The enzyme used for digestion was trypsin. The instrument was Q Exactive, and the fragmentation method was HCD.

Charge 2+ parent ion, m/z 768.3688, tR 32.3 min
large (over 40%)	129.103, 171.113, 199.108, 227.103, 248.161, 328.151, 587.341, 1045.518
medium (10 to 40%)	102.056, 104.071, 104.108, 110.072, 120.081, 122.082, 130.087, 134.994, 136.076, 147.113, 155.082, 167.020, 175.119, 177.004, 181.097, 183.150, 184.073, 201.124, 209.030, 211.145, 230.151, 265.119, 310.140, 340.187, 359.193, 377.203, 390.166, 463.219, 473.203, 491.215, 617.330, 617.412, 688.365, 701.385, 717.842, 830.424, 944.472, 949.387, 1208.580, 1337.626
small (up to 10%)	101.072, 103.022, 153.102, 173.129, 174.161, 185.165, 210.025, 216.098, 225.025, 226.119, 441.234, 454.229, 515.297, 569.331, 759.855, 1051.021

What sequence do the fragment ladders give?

With m/z 768.3688 and charge 2+, the precursor has a neutral mass of 1534.723 Da.

y series | from C-terminus | start H2O + H+ (19.018):
y1 147.113: +128.095 = K
y2 248.161: +101.048 = T
y3 377.203: +129.042 = E
y5 587.341: +210.138 = maybe L/I + P; order not shown
y6 701.385: +114.044 = N
y7 830.424: +129.039 = E
y8 944.472: +114.048 = N
y9 1045.518: +101.046 = T
y10 1208.580: +163.062 = Y
y11 1337.626: +129.046 = E
Subtracting the last y ion from MH+: 198.10 = maybe P + T; order not shown

The b series is read from the N-terminus and starts from a proton (1.007):
b2 199.108: +198.101 = maybe P + T; order not shown
b3 328.151: +129.043 = E
b4 491.215: +163.064 = Y
b 949.387: +458.172 = residues left unassigned

Result: [gap 198.101]EYTNEN[gap 210.138]ETK, incomplete where a mass is shown.

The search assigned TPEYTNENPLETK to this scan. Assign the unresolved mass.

TP accounts for the 198.101 gap (calc. 198.100).
PL accounts for the 210.138 gap (calc. 210.137).
Calculated mass 1534.715 Da; observed 1534.723 Da.

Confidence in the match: very high
Fragment assignments: {"immonium E": 102.056, "y1-H2O": 129.103, "y1-NH3": 130.087, "immonium Y": 136.076, "y1": 147.113, "a2": 171.113, "b2-H2O": 181.097, "internal-PL-CO": 183.150, "b2": 199.108, "internal-PL": 211.145, "internal-TN": 216.098, "internal-PE": 227.103, "y2-H2O": 230.151, "y2": 248.161, "internal-YT": 265.119, "b3-H2O": 310.140, "b3": 328.151, "internal-PLE": 340.187, "y3-H2O": 359.193, "y3": 377.203, "internal-PEY": 390.166, "internal-PLET": 441.234, "internal-ENPL": 454.229, "a4": 463.219, "b4-H2O": 473.203, "b4": 491.215, "y5-H2O": 569.331, "y5": 587.341, "y6": 701.385, "y12++": 717.842, "precursor-NH3++": 759.855, "y7": 830.424, "y8": 944.472, "b8": 949.387, "y9": 1045.518, "y10": 1208.580, "y11": 1337.626}